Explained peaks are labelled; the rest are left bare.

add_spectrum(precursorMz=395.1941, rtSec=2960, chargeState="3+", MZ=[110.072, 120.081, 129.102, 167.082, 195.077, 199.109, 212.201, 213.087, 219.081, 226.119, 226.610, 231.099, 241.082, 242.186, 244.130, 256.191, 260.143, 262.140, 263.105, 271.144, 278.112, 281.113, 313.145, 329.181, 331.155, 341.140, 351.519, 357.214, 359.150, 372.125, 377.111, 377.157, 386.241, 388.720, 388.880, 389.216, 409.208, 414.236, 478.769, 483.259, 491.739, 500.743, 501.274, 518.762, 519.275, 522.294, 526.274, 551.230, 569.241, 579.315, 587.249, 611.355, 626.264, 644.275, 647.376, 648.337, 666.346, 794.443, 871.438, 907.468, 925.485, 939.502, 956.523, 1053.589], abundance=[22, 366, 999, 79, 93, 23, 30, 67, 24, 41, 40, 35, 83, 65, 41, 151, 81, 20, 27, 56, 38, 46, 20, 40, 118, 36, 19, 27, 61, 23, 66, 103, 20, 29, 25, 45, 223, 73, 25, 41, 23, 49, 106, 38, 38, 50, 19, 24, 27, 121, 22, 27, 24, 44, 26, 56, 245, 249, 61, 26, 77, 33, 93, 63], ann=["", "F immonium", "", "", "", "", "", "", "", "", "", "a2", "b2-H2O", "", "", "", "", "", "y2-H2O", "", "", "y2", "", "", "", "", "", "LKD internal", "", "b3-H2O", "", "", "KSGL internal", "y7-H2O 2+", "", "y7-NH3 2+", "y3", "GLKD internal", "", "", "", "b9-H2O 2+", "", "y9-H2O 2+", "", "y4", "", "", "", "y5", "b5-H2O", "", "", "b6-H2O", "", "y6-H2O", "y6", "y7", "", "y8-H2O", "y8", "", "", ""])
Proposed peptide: EEMKSGLKDF, probability 99%
Modifications: none | Elemental formula: C51H82N12O18S | Theoretical neutral mass: 1182.5591 Da | Precursor mass error: +1.2 ppm | Share of listed intensity explained: 40% | Stretches of unproven order: D9-F10

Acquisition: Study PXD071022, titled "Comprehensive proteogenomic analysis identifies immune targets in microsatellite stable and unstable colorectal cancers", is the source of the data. This sample is of Homo sapiens origin. Sample details: material: primary tumor tissue (colon); clinical group: colorectal signet ring cell carcinoma; extract: HLA class I peptides (W6/32 immunoprecipitation). The peptides were measured without protease digestion. Spectrometer: Orbitrap Ascend.